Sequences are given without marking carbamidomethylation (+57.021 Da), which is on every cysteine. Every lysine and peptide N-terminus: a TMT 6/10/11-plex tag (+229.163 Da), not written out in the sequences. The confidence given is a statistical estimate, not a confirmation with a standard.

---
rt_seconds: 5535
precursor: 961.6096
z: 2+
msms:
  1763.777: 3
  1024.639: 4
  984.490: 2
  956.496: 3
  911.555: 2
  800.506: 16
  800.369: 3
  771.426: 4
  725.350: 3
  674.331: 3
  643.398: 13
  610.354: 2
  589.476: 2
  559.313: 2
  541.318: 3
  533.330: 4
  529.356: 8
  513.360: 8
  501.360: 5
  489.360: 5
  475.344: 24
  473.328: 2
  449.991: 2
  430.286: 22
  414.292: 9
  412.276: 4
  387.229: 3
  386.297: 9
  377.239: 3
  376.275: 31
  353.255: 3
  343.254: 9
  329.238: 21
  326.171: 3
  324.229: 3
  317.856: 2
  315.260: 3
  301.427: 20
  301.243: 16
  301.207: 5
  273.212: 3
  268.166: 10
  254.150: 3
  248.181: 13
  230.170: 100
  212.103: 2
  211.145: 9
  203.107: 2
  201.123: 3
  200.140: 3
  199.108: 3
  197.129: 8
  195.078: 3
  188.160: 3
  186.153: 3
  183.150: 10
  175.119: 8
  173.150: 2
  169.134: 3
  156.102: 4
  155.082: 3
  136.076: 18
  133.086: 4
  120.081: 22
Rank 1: VTVNPGLLVPLDVK
Estimated confidence: very high
Could also be: n/a
Modified residues: only the fixed ones
Calculated monoisotopic mass: 1921.2018 Da
Precursor error: +1.5 ppm
Explained intensity: 51%
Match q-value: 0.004
Identified fragments: 230.170 -> tag ion, 376.275 -> y1, 475.344 -> y2, 430.286 -> b2, 329.238 -> b1, 301.243 -> a1, 800.506 -> y5, 643.398 -> b4, 268.166 -> internal PGL, 529.356 -> b3, 501.360 -> a3, 412.276 -> b2-H2O, 326.171 -> internal PLD

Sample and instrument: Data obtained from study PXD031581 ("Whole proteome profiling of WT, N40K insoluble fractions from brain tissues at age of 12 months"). The analysed material came from Mus musculus. Recorded for this sample: run type: fraction series; material: hippocampus; time: 12 months of age; extract: RIPA-insoluble fraction (8 M urea, 2% SDS); tmt mix: wild type and N40K transgenic; fraction: 29. Enzymatic digestion was performed using trypsin. Instrument and fragmentation method: Q Exactive HF, HCD.